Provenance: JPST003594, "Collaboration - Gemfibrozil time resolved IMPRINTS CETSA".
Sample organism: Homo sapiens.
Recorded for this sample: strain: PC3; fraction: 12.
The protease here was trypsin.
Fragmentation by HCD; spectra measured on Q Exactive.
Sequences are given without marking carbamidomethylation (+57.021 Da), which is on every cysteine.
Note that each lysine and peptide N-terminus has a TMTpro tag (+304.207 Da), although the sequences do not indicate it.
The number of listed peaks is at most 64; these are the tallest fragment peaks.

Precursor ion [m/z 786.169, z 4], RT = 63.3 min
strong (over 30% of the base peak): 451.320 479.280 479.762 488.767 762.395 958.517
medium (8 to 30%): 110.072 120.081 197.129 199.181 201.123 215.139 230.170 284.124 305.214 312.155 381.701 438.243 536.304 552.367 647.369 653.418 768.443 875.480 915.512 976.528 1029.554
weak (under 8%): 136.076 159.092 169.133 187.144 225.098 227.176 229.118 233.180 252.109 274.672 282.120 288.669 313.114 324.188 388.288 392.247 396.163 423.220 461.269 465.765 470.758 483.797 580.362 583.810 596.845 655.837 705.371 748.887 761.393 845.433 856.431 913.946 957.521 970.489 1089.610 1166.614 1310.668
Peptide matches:
#1 SSPADITILLDGSASVGSHNFDTTK	very high
Mods: only the fixed ones
Bond coverage: 20 of 24
Protein: Collagen alpha-1(VI) chain (COL6A1, P12109)
Protein's organism: Homo sapiens
Termini: one end was not made by the enzyme
Residues the ladder does not order: P3-A4, G12-A14, G17-S18
Peak annotations:
y(1)	451.320
y(2)	552.367
y(3)	653.418
y(4)	768.443
y(5)	915.512
y(6)	1029.554
y(7)	1166.614
y(7)^2	583.810
y(9)	1310.668
y(9)^2	655.837
y(10)^2	705.371
y(11)^2	748.887
y(14)^2	856.431
y(15)^2	913.946
y(16)^2	970.489
b(1)	392.247
b(2)	479.280
b(4)	647.369
b(5)	762.395
b(6)	875.480
b(7)	976.528
b(8)	1089.610
b(2)-H2O	461.269
b(7)-H2O	958.517
internal IT-CO	187.144
internal IT-H2O	197.129
internal IL-CO	199.181
internal DI-CO	201.123
internal IT	215.139
internal SH	225.098
internal IL	227.176
internal DI	229.118
internal HN	252.109
internal GSH	282.120
internal PAD	284.124
internal GSHN	396.163
imm. H	110.072
imm. F	120.081
whole tag	305.214